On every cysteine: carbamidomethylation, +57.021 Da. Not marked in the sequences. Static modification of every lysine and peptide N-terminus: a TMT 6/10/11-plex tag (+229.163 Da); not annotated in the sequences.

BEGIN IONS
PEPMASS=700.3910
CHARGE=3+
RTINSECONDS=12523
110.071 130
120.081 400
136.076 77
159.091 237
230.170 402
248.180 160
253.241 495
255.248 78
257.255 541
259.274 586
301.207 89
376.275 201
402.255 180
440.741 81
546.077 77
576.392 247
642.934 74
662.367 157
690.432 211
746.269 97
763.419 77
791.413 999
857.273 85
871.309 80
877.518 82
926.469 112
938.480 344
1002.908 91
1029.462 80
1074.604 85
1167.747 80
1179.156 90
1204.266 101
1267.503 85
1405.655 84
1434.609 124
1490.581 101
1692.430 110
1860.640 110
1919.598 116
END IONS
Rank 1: ATPYEFITAWNSLK 0.99
Precursor error: +0.3 ppm | Explained intensity: 48% | Backbone bonds with an ion: 8 of 13 | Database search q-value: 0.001 | Protein's organism: Mytilus galloprovincialis | Measured neutral mass: 2098.151 Da | Residues whose order the peaks leave open: P3-Y4, I7-W10, S12-L13
Assigned peaks: 791.413 -> b5, 230.170 -> intact tag, 120.081 -> immonium F, 938.480 -> b6, 576.392 -> y3, 159.091 -> immonium W, 690.432 -> y4, 376.275 -> y1, 402.255 -> b2, 662.367 -> b4, 301.207 -> b1, 136.076 -> immonium Y, 763.419 -> a5

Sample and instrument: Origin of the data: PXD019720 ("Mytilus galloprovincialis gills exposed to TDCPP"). The origin of the sample is Mytilus galloprovincialis. Sample details: run type: fraction series; material: gills; mixed conditions: control, solvent control (acetone) and TDCPP 10 µg/L at 7 and 28 days; extract: high pH reversed-phase peptide fraction; fraction: fraction 8. Protease used: trypsin. Data were collected on LTQ Orbitrap Elite.